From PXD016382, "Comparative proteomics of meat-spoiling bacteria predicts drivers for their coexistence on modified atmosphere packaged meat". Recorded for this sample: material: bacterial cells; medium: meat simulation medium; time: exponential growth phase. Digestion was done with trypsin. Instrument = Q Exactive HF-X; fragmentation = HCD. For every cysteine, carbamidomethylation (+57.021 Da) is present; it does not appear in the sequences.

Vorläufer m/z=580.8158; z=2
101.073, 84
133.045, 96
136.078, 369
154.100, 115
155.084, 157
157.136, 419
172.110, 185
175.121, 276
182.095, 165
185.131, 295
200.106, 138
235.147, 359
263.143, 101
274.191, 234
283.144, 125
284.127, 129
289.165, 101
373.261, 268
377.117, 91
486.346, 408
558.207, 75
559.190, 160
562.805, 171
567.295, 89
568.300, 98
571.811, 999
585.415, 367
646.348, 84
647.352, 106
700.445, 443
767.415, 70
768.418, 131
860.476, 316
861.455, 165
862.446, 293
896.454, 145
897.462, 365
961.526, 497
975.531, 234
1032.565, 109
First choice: QATCDVLVVR
P(correct): 0.99
Mods: only the fixed ones
Formula: C48H85N15O16S
Precursor mass error: +13.0 ppm
Intensity explained: 57%
Backbone bonds with an ion: 9 of 9
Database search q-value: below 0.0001
Precursor neutral mass: 1159.617 Da
Assigned peaks:
  175.121 y1
  274.191 y2
  373.261 y3
  486.346 y4
  585.415 y5
  700.445 y6
  860.476 y7
  961.526 y8
  1032.565 y9
  200.106 b2
  182.095 b2-H2O
  283.144 b3-H2O
  284.127 b3-NH3
  558.207 b5-H2O
  559.190 b5-NH3
  101.073 a1
  172.110 a2
  571.811 prec-H2O²⁺
  377.117 int. TCD
  133.045 imm. C(cam)